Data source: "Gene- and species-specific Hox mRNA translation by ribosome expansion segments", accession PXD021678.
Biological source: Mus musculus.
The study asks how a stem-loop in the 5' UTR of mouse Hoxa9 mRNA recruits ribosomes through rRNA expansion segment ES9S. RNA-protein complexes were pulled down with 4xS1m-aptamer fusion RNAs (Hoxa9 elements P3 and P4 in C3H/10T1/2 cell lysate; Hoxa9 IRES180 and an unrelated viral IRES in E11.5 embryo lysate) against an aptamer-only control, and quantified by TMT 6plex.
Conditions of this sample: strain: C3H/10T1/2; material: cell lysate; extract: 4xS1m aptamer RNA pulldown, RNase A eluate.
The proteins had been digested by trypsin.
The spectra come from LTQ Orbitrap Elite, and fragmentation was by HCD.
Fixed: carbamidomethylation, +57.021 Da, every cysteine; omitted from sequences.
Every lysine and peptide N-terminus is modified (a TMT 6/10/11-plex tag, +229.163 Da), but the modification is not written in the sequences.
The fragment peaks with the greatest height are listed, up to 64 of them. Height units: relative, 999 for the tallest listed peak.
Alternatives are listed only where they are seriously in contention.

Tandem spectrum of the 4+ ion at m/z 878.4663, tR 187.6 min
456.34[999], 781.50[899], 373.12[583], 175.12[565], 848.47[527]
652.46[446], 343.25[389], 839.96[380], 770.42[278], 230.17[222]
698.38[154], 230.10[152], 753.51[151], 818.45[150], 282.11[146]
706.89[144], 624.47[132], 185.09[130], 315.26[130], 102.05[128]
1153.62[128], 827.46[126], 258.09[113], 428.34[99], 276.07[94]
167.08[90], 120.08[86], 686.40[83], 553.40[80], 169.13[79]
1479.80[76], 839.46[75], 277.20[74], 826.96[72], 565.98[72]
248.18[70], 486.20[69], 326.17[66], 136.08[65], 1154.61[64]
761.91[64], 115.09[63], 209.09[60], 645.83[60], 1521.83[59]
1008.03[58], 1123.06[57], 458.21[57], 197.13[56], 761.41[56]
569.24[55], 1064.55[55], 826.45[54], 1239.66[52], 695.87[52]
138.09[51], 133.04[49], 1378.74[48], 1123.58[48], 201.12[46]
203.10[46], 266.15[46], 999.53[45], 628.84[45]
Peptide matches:
1. LLPVEPCDLTEGFDPSVPPRTPQEYLRR 90%
Modifications: only the fixed ones | Theoretical neutral mass: 3509.8180 Da | Error: +5.2 ppm | Bond coverage: 11 of 27 | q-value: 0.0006 | Protein match: Gem-associated protein 2 (Gemin2, Q9CQQ4) | Position in protein: 17-44 | Species: Mus musculus | Observed mass: 3509.836 Da | Order not shown by the fragments: P6-D8, T10-E11, G12-D14, P15-V17, P18-R27
Identified fragments:
456.34[999] [b2], 781.50[899] [b5], 373.12[583] [int(PCD)], 175.12[565] [y1], 848.47[527] [y14 2+]
652.46[446] [b4], 343.25[389] [b1], 839.96[380] [y14-NH3 2+], 770.42[278] [n/a], 230.17[222] [intact tag]
698.38[154] [y11-NH3 2+], 230.10[152] [int(PC-CO)], 753.51[151] [a5], 818.45[150] [n/a], 282.11[146] [n/a]
706.89[144] [y11 2+], 624.47[132] [a4], 185.09[130] [int(PS)], 315.26[130] [a1], 102.05[128] [imm(E)]
1153.62[128] [b8], 827.46[126] [n/a], 258.09[113] [int(PC)], 428.34[99] [a2], 276.07[94] [int(CD)]
167.08[90] [int(PS-H2O)], 120.08[86] [imm(F)], 686.40[83] [n/a], 553.40[80] [b3], 169.13[79] [int(PV-CO)]
1479.80[76] [n/a], 839.46[75] [y14-H2O 2+], 277.20[74] [n/a], 826.96[72] [n/a], 565.98[72] [y14 3+]
248.18[70] [n/a], 486.20[69] [int(VEPC)], 326.17[66] [int(PVE)], 136.08[65] [imm(Y)], 1154.61[64] [n/a]
761.91[64] [n/a], 115.09[63] [n/a], 209.09[60] [n/a], 645.83[60] [n/a], 1521.83[59] [n/a]
1008.03[58] [y17 2+], 1123.06[57] [y19 2+], 458.21[57] [n/a], 197.13[56] [int(PV)], 761.41[56] [n/a]
569.24[55] [n/a], 1064.55[55] [n/a], 826.45[54] [n/a], 1239.66[52] [n/a], 695.87[52] [n/a]
138.09[51] [n/a], 133.04[49] [imm(C(cam))], 1378.74[48] [n/a], 1123.58[48] [n/a], 201.12[46] [n/a]
203.10[46] [n/a], 266.15[46] [n/a], 999.53[45] [n/a], 628.84[45] [n/a]